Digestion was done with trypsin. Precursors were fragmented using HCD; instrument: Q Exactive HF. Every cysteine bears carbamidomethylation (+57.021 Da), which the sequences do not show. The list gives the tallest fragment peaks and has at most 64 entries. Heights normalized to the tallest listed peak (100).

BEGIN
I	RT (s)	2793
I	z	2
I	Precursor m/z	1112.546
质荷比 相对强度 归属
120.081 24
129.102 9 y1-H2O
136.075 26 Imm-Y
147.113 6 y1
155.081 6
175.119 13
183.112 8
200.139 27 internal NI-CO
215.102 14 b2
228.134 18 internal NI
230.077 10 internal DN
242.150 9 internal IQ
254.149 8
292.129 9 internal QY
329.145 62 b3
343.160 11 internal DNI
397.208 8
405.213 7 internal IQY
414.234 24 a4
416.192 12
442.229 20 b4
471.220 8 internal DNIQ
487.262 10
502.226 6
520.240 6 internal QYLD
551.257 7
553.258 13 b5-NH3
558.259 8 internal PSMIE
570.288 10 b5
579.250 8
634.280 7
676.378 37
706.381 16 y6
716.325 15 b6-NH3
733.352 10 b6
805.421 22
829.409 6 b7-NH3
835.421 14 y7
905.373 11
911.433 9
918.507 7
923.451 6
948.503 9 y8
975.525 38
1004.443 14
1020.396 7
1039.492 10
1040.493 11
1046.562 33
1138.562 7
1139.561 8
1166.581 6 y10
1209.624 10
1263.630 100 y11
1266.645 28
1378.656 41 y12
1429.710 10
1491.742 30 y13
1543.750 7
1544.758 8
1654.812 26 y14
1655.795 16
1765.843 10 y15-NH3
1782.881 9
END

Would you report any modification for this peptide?
Negative.

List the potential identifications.
VDNIQYLDPSMIESMEVLK (confidence 99%)

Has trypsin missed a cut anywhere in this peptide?
Missed cleavages: none.

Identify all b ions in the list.
b2, b3, b4, b5 and b6.

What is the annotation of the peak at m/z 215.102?
mz=215.102; ion=b2; description=the first 2 residues (VD), charge 1+

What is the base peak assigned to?
Identity of m/z 1263.630: y11 - the last 11 residues (PSMIESMEVLK), charge 1+.